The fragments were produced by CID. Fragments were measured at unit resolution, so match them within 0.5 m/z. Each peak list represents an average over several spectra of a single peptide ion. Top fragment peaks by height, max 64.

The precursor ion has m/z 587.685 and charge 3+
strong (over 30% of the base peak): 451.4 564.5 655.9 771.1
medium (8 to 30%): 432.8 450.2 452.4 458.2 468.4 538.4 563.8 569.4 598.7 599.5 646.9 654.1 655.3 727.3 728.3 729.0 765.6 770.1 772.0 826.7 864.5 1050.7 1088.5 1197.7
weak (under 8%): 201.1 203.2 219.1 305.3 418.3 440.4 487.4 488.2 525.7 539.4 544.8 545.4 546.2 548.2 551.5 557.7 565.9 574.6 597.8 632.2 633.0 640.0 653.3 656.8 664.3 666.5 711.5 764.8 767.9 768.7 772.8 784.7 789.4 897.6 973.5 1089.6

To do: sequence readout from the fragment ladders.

Precursor m/z = 587.685, charge = 3+, neutral mass = 1760.033 Da.

y series | from C-terminus | start H2O + H+ (19.018):
y1 451.4: +432.4 = K(+304.21)
y2 564.5: +113.1 = L/I
y3 711.5: +147.0 = F
y4 826.7: +115.2 = D
y5 897.6: +70.9 = A
How far from the last y ion to MH+? 863.4 = residues not identified by this step

Start at 1.007 (a proton) and follow the b series from the N-terminus:
b 666.5: +665.5 = residues not identified by this step
b 765.6: +99.1 = V
b 864.5: +98.9 = V
b 1050.7: +186.2 = maybe W, or A + D, or E + G, or S + V; order not shown
b 1197.7: +147.0 = F
Step from the last b ion to MH+ less water: 545.3 = maybe K(+304.21) + L/I; order not shown

Combined: (665.5 Da)VVADFLK[iTRAQ8plex]. These steps give only the mass of each gap. Read L as L or I.

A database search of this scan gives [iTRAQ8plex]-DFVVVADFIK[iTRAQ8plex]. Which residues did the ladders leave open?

665.5 Da is [iTRAQ8plex]-DFV, whose residues add up to 665.369.
Its calculated mass is 1760.033 Da, and the precursor gives 1760.033.

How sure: high, 99%
Peak labels:
b5(2+): 432.8
y5-H2O(2+): 440.4
y1: 451.4
y1 M+1: 452.4
b6(2+): 468.4
y2: 564.5
b8(2+): 599.5
b9-H2O(2+): 646.9
b9(2+): 655.9
b3: 666.5
y3: 711.5
b4: 765.6
y4: 826.7
b5: 864.5
y5: 897.6
b7: 1050.7
b8: 1197.7